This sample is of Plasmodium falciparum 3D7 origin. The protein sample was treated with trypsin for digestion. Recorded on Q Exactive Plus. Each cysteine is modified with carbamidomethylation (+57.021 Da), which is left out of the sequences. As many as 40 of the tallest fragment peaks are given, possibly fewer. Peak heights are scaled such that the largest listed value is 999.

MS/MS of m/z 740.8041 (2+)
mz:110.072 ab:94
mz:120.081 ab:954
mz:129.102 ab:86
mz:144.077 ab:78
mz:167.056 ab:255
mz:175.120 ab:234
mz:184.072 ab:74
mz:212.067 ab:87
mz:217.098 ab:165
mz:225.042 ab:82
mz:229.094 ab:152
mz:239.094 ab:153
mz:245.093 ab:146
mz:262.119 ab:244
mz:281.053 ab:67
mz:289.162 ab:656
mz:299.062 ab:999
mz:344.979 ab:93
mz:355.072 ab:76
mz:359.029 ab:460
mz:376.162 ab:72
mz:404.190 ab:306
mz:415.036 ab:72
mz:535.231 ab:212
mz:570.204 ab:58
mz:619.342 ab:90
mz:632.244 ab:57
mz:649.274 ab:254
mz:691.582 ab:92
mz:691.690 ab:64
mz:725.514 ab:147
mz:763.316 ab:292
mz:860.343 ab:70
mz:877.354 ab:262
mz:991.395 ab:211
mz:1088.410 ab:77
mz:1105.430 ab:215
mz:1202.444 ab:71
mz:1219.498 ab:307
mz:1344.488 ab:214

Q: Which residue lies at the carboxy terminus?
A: Arginine, R.

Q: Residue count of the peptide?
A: It contains 12 residues.

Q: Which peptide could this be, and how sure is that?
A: FNNNNNNNMDNR
How sure: 0.99

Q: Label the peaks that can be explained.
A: 120.081 is immonium F | 175.120 is y(1) | 229.094 is int NN | 245.093 is b(2)-NH3 | 262.119 is b(2) | 289.162 is y(2) | 376.162 is b(3) | 404.190 is y(3) | 535.231 is y(4) | 632.244 is y(5)-NH3 | 649.274 is y(5) | 763.316 is y(6) | 860.343 is y(7)-NH3 | 877.354 is y(7) | 991.395 is y(8) | 1088.410 is y(9)-NH3 | 1219.498 is y(10)

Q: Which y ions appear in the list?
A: y1, y2, y3, y4, y5, y6, y7, y8 and y10.

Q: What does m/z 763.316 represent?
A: m/z 763.316 is labelled y(6), which refers to the last 6 residues (NNMDNR), charge 1+.

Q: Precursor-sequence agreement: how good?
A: Theoretical m/z = 740.8027, thus error = +1.8 ppm.